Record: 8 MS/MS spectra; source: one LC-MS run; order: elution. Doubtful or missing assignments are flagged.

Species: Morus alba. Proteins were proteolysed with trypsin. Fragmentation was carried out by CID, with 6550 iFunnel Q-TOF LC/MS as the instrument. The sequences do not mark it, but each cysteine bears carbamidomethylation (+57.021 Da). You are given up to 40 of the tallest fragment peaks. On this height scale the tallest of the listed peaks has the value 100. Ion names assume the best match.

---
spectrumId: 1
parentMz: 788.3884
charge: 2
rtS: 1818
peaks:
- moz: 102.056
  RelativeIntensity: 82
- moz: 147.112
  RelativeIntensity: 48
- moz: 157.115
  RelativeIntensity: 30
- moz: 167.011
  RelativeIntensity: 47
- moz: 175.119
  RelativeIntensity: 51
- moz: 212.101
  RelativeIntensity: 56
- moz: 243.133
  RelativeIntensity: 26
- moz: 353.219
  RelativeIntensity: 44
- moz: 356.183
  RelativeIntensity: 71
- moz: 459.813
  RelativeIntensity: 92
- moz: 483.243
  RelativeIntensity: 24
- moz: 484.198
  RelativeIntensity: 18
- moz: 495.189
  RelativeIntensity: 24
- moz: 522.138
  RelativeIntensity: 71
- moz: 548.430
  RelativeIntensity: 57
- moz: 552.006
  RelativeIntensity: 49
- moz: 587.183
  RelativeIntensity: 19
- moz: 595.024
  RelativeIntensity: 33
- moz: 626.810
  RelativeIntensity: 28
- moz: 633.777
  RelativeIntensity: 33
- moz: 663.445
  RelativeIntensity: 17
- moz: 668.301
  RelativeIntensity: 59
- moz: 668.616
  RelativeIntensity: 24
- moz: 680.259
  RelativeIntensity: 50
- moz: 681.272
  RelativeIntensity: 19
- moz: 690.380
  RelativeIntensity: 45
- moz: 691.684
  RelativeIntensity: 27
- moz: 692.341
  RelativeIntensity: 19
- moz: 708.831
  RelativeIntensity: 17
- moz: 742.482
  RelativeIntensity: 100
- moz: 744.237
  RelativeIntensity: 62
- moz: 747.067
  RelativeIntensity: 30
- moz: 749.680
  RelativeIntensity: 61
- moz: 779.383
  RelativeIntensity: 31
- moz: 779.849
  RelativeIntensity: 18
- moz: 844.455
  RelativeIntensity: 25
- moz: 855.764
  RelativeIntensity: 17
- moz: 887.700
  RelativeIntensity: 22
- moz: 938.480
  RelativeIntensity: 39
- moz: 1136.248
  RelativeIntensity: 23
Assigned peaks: nothing assigned
Suggested sequence: unknown

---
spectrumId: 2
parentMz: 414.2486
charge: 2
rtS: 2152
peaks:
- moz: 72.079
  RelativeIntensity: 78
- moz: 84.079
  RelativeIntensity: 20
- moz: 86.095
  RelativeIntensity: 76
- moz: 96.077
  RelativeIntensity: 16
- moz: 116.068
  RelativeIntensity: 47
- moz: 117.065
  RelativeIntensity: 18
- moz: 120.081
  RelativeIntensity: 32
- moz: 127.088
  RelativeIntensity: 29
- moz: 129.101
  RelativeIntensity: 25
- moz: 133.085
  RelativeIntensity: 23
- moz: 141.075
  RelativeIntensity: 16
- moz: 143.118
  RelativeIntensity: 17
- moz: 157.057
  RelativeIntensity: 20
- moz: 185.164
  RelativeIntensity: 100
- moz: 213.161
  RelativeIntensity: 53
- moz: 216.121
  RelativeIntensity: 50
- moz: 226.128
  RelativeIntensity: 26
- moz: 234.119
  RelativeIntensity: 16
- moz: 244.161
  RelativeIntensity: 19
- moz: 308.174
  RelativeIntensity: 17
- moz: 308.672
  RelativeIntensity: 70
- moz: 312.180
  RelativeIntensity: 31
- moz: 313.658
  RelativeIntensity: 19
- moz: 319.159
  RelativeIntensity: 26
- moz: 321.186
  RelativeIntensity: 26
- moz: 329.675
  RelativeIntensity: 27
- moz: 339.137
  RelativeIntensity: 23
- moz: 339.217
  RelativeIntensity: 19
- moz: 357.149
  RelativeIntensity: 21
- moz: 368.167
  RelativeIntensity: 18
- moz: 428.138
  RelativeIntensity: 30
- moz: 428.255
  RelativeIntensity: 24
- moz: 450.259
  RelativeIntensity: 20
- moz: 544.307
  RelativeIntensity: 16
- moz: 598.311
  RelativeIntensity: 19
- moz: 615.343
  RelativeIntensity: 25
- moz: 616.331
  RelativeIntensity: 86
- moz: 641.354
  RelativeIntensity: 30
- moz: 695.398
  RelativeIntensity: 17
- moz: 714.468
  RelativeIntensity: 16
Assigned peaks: nothing assigned
Suggested sequence: no reliable match

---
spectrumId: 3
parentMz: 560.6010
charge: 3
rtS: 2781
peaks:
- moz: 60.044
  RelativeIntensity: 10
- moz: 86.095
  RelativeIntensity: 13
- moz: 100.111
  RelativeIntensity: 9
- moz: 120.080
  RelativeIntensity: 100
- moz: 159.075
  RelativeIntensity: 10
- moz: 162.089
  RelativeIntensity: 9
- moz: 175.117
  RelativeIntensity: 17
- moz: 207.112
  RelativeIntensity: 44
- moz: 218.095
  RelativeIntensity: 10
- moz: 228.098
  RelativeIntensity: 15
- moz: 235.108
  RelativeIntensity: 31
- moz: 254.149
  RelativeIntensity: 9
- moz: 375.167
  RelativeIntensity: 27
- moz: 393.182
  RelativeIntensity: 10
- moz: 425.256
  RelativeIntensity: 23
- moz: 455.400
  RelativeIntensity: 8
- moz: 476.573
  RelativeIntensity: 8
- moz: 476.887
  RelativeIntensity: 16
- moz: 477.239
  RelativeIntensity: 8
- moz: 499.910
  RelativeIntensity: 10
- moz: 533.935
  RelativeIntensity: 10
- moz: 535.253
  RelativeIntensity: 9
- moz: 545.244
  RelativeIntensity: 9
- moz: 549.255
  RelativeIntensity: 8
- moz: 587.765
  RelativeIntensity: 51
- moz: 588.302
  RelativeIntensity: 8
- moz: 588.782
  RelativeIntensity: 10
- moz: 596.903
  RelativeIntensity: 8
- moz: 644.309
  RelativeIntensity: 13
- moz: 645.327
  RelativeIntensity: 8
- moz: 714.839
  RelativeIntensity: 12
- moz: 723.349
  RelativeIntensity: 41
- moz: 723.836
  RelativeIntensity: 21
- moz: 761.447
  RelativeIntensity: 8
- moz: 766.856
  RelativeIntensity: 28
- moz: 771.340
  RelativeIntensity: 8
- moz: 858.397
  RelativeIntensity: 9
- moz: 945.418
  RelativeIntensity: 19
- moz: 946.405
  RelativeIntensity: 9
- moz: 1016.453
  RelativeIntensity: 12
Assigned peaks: nothing assigned
Suggested sequence: unidentified

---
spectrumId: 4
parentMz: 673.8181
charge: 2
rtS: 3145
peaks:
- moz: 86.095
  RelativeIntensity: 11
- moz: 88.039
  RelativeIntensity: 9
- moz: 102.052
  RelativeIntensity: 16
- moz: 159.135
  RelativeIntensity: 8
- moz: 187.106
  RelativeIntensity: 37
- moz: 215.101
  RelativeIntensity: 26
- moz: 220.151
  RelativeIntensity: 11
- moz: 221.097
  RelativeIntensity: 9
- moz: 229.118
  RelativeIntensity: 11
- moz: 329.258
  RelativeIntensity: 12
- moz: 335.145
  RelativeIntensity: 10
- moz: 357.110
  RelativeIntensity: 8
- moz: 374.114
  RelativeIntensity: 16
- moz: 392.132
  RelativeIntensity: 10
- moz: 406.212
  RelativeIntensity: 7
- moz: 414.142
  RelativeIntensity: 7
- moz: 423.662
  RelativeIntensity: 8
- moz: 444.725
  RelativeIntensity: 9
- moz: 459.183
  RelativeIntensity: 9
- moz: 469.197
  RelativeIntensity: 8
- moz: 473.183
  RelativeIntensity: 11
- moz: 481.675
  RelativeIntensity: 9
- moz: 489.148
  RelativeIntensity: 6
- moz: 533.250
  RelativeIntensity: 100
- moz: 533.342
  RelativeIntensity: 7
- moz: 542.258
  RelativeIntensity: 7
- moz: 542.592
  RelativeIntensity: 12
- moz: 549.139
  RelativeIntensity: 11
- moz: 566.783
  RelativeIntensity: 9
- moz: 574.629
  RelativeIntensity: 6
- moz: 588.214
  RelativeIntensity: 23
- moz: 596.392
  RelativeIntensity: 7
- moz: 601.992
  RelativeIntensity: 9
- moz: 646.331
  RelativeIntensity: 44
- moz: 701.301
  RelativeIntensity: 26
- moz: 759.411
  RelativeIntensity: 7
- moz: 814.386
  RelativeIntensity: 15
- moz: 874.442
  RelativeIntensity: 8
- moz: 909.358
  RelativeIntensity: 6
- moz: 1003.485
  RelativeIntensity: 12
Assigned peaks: imm L/I (86.095), a1 (88.039), a2 (187.106), b2 (215.101), internal-VE (229.118), y2 (335.145), b4 (473.183), y4 (533.250), b5 (588.214), y5 (646.331), b6 (701.301), y6 (759.411), b7 (814.386), y7 (874.442), y8 (1003.485)
Suggested sequence: DVEEDIIPTCR
P(correct): 95%
Precursor mass error: +2.4 ppm
Matched intensity: 60%
Source protein: NADP-dependent oxidoreductase domain-containing protein (L484_016650, W9RXE3)

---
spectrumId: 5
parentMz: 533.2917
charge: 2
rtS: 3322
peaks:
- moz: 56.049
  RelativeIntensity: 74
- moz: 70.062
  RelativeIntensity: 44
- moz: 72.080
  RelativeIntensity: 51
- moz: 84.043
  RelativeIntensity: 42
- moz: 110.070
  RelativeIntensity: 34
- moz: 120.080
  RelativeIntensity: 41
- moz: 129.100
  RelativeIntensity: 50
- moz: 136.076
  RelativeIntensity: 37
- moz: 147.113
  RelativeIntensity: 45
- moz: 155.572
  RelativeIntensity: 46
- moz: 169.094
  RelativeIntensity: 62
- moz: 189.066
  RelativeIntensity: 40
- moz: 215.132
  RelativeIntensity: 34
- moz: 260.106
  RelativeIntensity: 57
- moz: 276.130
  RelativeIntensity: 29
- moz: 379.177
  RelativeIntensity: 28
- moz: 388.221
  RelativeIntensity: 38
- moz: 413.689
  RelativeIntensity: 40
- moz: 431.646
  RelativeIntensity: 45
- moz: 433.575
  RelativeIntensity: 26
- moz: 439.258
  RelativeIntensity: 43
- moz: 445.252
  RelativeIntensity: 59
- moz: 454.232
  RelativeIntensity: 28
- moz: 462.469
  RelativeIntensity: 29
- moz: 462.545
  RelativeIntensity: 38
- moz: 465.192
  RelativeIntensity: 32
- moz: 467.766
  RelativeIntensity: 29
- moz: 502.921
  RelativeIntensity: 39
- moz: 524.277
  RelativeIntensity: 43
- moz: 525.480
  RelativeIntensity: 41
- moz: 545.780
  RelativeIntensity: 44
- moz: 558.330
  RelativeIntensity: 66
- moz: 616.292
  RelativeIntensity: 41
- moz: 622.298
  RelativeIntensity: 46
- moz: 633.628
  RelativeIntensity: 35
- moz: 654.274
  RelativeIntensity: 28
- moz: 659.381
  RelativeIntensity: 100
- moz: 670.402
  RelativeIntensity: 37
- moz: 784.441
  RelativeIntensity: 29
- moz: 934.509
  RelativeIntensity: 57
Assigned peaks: nothing assigned
Suggested sequence: no confident match

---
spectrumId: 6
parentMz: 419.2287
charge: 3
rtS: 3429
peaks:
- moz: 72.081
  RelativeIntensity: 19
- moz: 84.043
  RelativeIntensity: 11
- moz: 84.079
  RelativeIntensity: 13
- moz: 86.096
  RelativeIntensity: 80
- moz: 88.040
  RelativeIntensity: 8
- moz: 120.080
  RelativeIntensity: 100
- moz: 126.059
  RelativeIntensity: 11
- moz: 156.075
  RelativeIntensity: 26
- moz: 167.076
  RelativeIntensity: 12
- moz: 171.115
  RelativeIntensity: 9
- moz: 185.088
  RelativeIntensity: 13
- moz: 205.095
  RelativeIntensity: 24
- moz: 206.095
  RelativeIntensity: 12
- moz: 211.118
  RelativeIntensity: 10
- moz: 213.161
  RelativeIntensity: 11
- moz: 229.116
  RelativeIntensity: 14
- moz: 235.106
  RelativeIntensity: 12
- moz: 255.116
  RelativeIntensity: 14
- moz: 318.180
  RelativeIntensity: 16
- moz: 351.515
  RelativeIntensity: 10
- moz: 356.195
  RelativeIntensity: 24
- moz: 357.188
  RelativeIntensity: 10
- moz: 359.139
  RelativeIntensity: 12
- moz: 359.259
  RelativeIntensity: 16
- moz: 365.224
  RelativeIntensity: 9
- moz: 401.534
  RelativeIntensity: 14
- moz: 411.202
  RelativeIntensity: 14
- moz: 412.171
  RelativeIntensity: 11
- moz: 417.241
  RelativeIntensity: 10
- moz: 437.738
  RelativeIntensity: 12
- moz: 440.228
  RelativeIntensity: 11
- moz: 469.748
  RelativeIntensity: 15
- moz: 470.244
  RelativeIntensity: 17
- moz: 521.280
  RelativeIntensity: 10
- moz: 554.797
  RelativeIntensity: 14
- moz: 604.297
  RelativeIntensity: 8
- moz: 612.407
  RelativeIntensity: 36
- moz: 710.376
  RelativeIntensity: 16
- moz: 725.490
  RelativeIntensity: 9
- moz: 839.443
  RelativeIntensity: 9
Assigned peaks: nothing assigned
Suggested sequence: no confident match

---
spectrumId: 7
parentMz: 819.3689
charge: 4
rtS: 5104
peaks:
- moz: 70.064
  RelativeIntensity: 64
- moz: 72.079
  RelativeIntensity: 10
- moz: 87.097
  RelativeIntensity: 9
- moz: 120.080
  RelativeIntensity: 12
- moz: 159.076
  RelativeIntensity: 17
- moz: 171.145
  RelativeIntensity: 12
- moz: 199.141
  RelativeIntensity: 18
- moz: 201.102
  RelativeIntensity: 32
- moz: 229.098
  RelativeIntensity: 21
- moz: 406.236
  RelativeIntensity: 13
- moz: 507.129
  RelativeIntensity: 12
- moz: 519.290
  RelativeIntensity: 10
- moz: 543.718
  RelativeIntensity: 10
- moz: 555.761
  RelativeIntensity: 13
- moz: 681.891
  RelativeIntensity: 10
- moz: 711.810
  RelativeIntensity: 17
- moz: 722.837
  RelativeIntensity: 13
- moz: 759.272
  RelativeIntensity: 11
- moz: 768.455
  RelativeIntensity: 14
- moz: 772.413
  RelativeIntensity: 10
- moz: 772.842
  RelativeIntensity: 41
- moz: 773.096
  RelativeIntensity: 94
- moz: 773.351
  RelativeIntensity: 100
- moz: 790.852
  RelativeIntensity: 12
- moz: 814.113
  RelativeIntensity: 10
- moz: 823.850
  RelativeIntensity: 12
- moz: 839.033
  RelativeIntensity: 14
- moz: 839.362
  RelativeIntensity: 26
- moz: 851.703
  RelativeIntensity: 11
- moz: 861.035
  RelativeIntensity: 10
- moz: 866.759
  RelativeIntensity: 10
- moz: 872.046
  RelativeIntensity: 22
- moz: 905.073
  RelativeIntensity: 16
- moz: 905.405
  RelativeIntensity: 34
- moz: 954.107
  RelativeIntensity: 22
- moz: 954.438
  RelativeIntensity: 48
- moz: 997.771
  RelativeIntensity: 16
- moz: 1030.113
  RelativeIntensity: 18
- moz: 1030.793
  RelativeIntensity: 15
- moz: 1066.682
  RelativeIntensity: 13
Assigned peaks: nothing assigned
Suggested sequence: no reliable match

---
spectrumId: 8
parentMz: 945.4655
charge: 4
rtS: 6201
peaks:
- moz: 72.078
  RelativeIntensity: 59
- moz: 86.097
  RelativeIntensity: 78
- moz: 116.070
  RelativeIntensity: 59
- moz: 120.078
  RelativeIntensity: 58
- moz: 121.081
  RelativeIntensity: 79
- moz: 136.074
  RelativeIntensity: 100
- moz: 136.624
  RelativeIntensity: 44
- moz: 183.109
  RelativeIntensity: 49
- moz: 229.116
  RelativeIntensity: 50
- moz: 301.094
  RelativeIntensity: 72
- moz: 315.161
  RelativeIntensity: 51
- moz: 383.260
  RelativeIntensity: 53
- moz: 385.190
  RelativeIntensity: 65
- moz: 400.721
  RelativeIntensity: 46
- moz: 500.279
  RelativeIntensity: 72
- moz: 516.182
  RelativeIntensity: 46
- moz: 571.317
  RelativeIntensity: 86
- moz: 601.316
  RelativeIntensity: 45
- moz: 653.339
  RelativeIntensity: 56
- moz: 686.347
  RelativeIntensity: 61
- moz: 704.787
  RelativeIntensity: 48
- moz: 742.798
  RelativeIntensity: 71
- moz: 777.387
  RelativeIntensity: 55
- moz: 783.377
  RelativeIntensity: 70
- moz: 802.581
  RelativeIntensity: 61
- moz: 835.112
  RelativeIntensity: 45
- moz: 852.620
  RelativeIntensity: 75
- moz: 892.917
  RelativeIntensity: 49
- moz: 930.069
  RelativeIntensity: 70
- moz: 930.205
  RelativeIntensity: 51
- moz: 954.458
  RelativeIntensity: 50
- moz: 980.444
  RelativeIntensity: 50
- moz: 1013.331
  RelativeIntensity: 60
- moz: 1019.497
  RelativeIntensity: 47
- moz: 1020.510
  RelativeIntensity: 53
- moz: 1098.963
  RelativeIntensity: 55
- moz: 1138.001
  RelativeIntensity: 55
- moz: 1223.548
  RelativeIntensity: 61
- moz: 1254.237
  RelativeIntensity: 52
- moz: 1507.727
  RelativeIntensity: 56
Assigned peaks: nothing assigned
Suggested sequence: unknown